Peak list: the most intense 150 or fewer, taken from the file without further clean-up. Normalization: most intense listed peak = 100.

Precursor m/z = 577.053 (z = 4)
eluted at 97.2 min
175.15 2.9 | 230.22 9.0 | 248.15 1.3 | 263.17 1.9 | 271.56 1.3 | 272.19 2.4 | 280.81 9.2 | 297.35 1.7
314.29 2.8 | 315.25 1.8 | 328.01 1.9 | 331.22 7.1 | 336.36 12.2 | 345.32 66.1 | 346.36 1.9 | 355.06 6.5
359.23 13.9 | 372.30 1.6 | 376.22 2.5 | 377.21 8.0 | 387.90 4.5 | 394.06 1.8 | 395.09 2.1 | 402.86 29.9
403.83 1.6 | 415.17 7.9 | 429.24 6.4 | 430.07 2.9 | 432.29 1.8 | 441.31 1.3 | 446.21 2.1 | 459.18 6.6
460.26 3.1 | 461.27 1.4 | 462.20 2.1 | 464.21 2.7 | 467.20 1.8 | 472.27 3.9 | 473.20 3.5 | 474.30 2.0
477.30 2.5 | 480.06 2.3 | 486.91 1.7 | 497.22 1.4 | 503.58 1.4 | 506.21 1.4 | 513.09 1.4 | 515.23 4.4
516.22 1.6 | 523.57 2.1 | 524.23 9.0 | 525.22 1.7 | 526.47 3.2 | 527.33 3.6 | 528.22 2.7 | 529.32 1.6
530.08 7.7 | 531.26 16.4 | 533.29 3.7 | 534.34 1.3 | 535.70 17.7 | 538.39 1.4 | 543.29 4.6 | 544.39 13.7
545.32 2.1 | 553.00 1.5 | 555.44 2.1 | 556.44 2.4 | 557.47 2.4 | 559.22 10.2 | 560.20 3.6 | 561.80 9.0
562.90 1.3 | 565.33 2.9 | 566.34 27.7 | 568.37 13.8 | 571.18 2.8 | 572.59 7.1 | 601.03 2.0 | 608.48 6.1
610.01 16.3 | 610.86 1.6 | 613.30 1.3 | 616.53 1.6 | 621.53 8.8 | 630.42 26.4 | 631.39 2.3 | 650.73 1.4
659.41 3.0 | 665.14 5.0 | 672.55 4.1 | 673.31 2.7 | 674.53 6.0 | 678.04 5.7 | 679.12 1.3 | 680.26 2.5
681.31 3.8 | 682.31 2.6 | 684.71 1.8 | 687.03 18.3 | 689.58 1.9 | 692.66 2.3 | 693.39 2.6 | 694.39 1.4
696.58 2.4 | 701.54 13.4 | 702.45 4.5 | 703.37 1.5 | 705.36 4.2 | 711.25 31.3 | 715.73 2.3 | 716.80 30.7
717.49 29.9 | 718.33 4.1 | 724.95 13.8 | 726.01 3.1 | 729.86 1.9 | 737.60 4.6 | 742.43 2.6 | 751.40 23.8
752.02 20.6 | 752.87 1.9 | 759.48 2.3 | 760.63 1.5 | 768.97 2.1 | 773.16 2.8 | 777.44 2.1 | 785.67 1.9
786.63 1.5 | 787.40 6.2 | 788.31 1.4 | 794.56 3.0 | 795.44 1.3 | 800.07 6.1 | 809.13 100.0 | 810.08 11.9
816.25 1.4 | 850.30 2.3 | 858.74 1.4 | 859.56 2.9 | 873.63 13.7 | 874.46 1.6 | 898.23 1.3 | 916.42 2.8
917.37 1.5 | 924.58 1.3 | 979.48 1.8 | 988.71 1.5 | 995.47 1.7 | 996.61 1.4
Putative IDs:
1. [+229.1629]-TQLERTEATLEDEQTRR (0.99)
Chemical formula: C91[13C]4H162N29[15N]O36
Theoretical neutral mass: 2304.1873 Da
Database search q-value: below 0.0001
Species: Rattus norvegicus
Observed mass: 2304.183 Da
Ions assigned: 175.15 = y1 | 230.22 = b2^2+ | 280.81 = y4^2+ | 345.32 = y5^2+ | 402.86 = y6^2+ | 459.18 = b2 | 524.23 = y8^2+ | 544.39 = a3 or b7^2+ | 610.01 = y10^2+ | 621.53 = b9-H2O^2+ | 630.42 = b9^2+ | 687.03 = b10^2+ | 701.54 = b4 | 702.45 = b4 isotope | 711.25 = b16^3+ | 724.95 = y12^2+ | 751.40 = b11^2+ | 809.13 = b12^2+ | 873.63 = b13^2+

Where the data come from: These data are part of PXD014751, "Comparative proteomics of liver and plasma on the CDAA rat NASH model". Sample species: Rattus norvegicus. Digestion of the proteins employed trypsin. Data were collected with CID fragmentation on Orbitrap Fusion Lumos. Fragment m/z values are accurate only to about 0.5.